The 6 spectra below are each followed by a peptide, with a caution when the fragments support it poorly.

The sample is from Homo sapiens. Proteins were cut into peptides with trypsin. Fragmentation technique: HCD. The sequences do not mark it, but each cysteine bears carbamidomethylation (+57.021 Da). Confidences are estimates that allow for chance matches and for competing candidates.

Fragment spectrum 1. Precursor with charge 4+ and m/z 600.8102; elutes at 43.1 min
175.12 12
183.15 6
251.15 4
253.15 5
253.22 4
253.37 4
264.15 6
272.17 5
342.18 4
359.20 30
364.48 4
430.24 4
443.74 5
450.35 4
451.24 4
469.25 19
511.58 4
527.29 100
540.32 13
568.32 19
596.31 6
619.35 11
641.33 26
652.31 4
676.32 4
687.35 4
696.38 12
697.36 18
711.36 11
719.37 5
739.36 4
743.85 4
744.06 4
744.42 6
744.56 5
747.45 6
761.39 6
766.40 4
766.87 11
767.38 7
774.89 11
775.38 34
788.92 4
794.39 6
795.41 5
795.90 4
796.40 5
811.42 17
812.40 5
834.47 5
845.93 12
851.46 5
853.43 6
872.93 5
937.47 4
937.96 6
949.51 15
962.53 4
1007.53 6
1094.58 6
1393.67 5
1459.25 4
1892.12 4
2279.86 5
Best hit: RPAGSVQN(deam)PVYHNQPLNPAPSR, probability 80%; RPAGSVQ(deam)NPVYHNQPLNPAPSR, probability 20%
The fragments leave the site open.
Peak assignments for the leading candidate: 527.29 y5; 775.38 b14(2+); 359.20 y3; 641.33 y6; 568.32 b6; 469.25 b5; 811.42 b8; 540.32 a6; 175.12 y1; 696.38 b7; 766.87 b14-NH3(2+); 711.36 b13(2+); 264.15 y5(2+); 596.31 precursor-H2O(4+); 937.96 b17(2+) isotope; 1007.53 b10; 794.39 b8-NH3; 795.41 y14(2+); 430.24 y4; 451.24 b5-H2O; 739.36 int(PVYHNQ); 342.18 y3-NH3; 937.47 b17(2+)

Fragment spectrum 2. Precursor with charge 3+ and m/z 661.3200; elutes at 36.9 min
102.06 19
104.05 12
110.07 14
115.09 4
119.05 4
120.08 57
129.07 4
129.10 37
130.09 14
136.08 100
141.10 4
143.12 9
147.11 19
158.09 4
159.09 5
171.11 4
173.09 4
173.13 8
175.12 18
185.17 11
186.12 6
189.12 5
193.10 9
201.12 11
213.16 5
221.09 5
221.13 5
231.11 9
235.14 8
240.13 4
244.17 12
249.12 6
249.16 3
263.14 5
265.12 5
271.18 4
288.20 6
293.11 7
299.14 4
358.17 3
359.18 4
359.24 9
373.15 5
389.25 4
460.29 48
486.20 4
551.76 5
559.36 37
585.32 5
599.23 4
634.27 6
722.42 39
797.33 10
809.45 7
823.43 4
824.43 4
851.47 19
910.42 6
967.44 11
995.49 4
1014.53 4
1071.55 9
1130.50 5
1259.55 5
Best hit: (ac)-MDAKM(ox)YLGYEYVTAIR, probability 50%; (ac)-M(ox)DAKMYLGYEYVTAIR, probability 50%
The fragments leave the site open.
Peak assignments for the leading candidate: 136.08 immonium Y; 460.29 y4; 722.42 y6; 559.36 y5; 851.47 y7; 102.06 immonium E; 175.12 y1; 104.05 immonium M; 201.12 int(VT); 1071.55 y9; 193.10 int(GY-CO); 359.24 y3; 143.12 int(LG-CO); 235.14 int(YV-CO); 173.13 int(VT-CO); 293.11 int(YE); 288.20 y2; 265.12 int(YE-CO); 263.14 int(YV); 221.09 int(GY); 171.11 int(LG); 1014.53 y8; 173.09 int(TA); 158.09 y1-NH3; 271.18 y2-NH3

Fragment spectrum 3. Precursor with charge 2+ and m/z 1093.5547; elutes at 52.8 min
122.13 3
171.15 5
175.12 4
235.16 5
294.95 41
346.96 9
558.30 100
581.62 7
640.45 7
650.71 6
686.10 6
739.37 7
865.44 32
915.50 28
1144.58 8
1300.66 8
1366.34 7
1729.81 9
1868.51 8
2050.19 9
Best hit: VVEEPNAFGVN(deam)NPFLPQASR, probability 45%; VVEEPNAFGVNN(deam)PFLPQASR, probability 40%
The fragments leave the site open.
Peak assignments for the leading candidate: 558.30 y5; 865.44 y16(2+); 915.50 y8; 1144.58 y10; 1300.66 y12; 739.37 b7; 171.15 a2; 175.12 y1

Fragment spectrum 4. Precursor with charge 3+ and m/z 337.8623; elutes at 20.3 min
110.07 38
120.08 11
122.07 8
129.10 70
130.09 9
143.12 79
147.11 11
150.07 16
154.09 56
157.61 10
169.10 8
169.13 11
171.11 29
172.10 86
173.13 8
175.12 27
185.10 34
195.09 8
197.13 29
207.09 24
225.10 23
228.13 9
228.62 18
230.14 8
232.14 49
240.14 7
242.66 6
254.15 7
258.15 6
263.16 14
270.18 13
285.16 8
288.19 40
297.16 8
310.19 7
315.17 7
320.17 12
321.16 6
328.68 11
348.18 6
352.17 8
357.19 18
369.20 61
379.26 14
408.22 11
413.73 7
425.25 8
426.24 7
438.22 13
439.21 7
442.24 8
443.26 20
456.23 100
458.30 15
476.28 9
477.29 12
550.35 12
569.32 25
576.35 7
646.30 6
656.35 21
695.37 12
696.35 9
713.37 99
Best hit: KGLGSLSHGR, probability 99%
Peak assignments: 456.23 y4; 713.37 y7; 143.12 int(GL-CO); 369.20 y3; 232.14 y2; 110.07 immonium H; 185.10 y3(2+); 171.11 int(GL); 175.12 y1; 569.32 y5; 207.09 int(SH-H2O); 225.10 int(SH); 656.35 y6; 443.26 b5; 228.62 y4(2+); 357.19 y7(2+); 438.22 y4-H2O; 695.37 y7-H2O; 328.68 y6(2+); 228.13 int(GLG); 696.35 y7-NH3; 195.09 int(HG); 285.16 y5(2+); 352.17 y3-NH3; 442.24 y9(2+); 425.25 b5-H2O; 169.10 b2-NH3; 315.17 int(GLGS); 426.24 b5-NH3; 413.73 y8(2+); 240.14 int(LGS-H2O); 439.21 y4-NH3; 258.15 int(LGS); 348.18 y7-H2O(2+)

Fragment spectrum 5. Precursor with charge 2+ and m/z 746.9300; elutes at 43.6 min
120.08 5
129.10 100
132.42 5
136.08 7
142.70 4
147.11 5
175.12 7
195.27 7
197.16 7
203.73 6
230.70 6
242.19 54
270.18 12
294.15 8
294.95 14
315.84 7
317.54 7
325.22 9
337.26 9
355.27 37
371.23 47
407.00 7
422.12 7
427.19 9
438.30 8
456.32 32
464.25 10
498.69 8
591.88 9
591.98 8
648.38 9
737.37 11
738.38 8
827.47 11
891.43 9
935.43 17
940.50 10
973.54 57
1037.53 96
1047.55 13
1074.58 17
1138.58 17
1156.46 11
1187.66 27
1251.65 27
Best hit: LKLTPEYLQLM(ox)K, probability 99%
Peak assignments: 129.10 y1-H2O; 1037.53 y8; 973.54 y8-CH4SO; 242.19 b2; 355.27 b3; 456.32 b4; 1251.65 y10; 1187.66 y10-CH4SO; 1074.58 y9-CH4SO; 1138.58 y9; 827.47 b7-H2O; 648.38 y5; 337.26 b3-H2O; 438.30 b4-H2O; 294.15 y2; 136.08 immonium Y; 147.11 y1

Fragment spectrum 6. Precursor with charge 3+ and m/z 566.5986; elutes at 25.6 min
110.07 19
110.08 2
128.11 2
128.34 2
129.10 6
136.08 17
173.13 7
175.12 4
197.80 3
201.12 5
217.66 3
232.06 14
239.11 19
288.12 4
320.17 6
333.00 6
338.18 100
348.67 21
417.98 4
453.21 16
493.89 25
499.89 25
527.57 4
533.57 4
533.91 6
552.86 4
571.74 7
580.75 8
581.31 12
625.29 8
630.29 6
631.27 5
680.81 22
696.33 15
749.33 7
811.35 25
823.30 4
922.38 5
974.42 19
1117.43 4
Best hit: VTHTGQ(deam)VYDDKDYR, probability 99%
Peak assignments: 338.18 b3; 811.35 y6; 499.89 y12(3+); 680.81 b12(2+); 348.67 y5(2+); 110.07 immonium H; 974.42 y7; 239.11 int(TH); 136.08 immonium Y; 453.21 y3; 696.33 y5; 581.31 y4; 625.29 b6; 749.33 y12(2+); 173.13 a2; 533.91 y13(3+) isotope; 320.17 b3-H2O; 201.12 b2; 533.57 y13(3+); 288.12 int(TGQ(deam)); 175.12 y1